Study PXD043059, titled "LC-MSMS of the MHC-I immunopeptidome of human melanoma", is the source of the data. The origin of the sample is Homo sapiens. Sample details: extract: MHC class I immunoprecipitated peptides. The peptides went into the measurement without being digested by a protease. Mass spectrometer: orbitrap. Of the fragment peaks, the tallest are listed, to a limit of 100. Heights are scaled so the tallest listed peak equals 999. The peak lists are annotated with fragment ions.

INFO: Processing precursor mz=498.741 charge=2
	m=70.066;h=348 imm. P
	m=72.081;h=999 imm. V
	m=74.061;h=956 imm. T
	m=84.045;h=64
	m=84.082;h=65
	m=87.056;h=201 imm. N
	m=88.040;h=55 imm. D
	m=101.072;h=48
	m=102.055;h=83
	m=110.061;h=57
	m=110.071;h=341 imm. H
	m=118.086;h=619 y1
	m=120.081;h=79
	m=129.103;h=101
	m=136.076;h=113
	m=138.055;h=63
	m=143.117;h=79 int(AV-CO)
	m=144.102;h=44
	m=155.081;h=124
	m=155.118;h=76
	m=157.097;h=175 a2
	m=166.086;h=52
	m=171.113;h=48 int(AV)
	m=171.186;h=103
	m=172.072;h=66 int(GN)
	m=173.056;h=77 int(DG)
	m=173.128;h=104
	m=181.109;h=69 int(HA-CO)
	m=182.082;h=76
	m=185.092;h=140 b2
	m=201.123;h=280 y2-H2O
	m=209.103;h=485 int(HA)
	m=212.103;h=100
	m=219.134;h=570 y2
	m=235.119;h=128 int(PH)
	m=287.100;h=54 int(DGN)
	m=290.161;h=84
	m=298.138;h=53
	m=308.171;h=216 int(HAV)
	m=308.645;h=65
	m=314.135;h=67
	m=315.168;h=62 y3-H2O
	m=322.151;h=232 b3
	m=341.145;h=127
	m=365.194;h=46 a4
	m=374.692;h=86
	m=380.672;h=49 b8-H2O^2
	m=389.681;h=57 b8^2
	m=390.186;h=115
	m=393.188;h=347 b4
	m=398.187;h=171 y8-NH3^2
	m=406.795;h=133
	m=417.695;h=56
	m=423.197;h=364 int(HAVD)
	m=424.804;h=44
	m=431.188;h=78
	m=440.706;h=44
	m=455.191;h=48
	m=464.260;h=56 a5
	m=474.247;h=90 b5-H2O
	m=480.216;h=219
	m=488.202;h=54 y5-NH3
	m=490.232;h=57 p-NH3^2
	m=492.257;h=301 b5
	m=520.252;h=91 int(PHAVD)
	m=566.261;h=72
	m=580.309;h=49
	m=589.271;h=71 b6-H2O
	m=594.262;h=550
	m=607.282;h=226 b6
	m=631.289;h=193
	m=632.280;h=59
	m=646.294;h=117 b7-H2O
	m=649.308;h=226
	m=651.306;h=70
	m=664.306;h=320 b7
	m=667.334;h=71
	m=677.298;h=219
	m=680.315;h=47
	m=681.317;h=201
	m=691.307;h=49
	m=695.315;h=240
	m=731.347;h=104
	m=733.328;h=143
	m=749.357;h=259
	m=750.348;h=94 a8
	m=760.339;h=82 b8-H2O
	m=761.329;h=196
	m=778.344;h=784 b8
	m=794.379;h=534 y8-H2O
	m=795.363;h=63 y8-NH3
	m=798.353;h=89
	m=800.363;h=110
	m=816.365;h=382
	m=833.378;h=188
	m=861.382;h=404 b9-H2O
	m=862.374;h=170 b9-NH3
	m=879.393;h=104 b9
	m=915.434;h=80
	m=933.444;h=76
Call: SPHAVDGNTV (confidence 99%)
PTMs: none | Chemical formula: C41H65N13O16 | Matched intensity: 63% | Bond coverage: 8 of 9 | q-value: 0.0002 | Source protein: Heterogeneous nuclear ribonucleoprotein A0 (HNRNPA0, Q13151) | Measured neutral mass: 995.467 Da